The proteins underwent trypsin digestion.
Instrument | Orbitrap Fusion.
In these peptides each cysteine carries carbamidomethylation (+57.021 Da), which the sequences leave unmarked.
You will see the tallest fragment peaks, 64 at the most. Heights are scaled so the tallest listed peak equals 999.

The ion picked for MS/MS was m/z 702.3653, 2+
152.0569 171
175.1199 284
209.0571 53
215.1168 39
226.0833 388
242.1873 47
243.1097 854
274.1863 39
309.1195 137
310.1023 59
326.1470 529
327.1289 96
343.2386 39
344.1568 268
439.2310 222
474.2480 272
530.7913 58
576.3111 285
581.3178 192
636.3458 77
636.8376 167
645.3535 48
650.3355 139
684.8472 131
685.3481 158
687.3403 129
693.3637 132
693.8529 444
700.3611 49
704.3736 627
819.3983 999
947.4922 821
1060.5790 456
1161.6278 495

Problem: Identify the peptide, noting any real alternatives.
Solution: {"NQTLKDQGSSAVR": "99%"}

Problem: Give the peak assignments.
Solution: 175.1199 [y1], 274.1863 [y2], 576.3111 [y6], 704.3736 [y7], 819.3983 [y8], 947.4922 [y9], 474.2480 [y9^2+], 1060.5790 [y10], 530.7913 [y10^2+], 1161.6278 [y11], 581.3178 [y11^2+], 645.3535 [y12^2+], 243.1097 [b2], 344.1568 [b3], 700.3611 [b6], 687.3403 [y7-NH3], 636.3458 [y12-H2O^2+], 636.8376 [y12-NH3^2+], 226.0833 [b2-NH3], 326.1470 [b3-H2O], 327.1289 [b3-NH3], 439.2310 [b4-H2O], 215.1168 [a2], 693.3637 [prec-H2O^2+], 693.8529 [prec-NH3^2+], 242.1873 [internal LK]

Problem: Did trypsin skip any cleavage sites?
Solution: Yes, 1: after K5.

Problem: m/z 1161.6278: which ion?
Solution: The ion observed at m/z 1161.6278 is y11. It represents the last 11 residues (TLKDQGSSAVR), charge 1+.